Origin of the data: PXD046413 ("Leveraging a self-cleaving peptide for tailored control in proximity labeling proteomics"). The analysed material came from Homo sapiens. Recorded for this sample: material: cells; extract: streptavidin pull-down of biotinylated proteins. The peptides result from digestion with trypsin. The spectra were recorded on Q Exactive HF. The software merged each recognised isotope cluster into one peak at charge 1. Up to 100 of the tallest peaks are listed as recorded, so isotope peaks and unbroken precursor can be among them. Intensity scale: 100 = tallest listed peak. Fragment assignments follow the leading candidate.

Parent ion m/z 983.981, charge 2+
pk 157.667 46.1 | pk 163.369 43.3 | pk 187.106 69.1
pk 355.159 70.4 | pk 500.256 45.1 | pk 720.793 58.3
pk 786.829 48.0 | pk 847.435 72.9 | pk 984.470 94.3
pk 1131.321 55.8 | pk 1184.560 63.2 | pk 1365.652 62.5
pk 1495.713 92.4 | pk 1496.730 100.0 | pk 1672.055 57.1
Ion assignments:
- b2, 187.106
- y13, 1496.730
Shortlist:
- SVNGIPVPPDQLEDMAER: low
Measured neutral mass: 1965.947 Da